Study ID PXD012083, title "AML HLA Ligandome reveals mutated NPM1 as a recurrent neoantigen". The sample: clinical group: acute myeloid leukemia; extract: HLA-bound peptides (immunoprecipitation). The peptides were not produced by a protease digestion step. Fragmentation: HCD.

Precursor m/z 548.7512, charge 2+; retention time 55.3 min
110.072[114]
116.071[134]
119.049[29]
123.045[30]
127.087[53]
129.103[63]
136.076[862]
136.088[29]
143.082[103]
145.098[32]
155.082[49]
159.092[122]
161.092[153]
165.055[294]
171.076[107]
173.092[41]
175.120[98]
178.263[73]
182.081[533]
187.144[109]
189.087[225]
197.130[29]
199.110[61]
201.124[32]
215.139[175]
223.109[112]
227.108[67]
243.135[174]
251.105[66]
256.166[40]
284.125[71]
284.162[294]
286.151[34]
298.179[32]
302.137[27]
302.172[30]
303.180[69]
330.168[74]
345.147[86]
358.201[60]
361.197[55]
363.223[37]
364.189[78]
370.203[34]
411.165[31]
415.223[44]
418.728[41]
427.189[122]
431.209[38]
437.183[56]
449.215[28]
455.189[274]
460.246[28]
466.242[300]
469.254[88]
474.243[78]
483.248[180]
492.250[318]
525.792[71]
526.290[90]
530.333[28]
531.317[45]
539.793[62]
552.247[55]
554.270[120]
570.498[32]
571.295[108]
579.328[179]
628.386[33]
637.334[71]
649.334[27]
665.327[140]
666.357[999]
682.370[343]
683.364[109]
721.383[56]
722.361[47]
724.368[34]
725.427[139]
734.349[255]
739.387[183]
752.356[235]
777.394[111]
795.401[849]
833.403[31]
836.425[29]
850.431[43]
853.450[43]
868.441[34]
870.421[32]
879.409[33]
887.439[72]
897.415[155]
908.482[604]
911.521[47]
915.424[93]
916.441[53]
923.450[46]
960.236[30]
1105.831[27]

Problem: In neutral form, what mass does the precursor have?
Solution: 1095.488 Da, obtained as 2 × (m/z − 1.00728).

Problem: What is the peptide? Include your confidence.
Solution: DTTHPISYY
Match confidence: very strong

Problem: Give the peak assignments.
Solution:
110.072	H immonium
136.076	Y immonium
182.081	y1
189.087	a2
298.179	int PIS
345.147	y2
364.189	int ISY
437.183	b4-H2O
455.189	b4
552.247	b5
637.334	a6
665.327	b6
724.368	a7
734.349	b7-H2O
752.356	b7
897.415	b8-H2O
915.424	b8

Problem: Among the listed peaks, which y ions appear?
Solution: y1 and y2.

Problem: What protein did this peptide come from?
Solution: Glutathione hydrolase 1 proenzyme (GGT1, P19440), residues 361 to 369 (shared; other genes: 2).

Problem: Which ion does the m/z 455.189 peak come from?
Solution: The peak at m/z 455.189 belongs to b4, i.e. the first 4 residues (DTTH), charge 1+.